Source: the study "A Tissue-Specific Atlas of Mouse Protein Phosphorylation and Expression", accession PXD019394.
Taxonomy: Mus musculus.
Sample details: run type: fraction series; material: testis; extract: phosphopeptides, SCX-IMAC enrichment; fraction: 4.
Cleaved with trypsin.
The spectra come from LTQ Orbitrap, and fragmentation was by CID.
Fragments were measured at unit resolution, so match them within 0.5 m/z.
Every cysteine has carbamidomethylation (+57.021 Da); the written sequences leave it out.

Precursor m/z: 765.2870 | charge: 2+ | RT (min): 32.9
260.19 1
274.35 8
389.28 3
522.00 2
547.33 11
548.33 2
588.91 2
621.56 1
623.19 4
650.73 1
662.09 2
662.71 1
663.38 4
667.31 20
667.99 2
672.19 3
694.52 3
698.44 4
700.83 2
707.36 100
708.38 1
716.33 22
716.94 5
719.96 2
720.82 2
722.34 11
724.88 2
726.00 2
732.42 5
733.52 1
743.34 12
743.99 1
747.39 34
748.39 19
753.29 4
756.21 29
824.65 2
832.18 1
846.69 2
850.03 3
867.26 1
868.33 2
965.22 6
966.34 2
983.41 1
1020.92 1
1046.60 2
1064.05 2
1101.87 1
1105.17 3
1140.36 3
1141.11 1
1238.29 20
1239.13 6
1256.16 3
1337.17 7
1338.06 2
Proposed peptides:
1. EGS[Phospho]HS[Phospho]PLDSADVR, probability 99%
Monoisotopic mass: 1528.5596 Da
Precursor mass error: -0.1 ppm
Bond coverage: 5 of 12
Taxon: Mus musculus
Observed mass: 1528.559 Da
Residues whose order the peaks leave open: S3-D8, S9-A10, V12-R13
What each peak is: 274.35 -> y2, 389.28 -> y3, 547.33 -> y5, 548.33 -> y5 13C, 663.38 -> y11-H2O++, 672.19 -> y11++, 700.83 -> y12++, 716.33 -> p-H3PO4++, 756.21 -> p-H2O++, 965.22 -> b8-H2O, 966.34 -> b8-H2O 13C, 1238.29 -> b11-H2O, 1239.13 -> b11-H2O 13C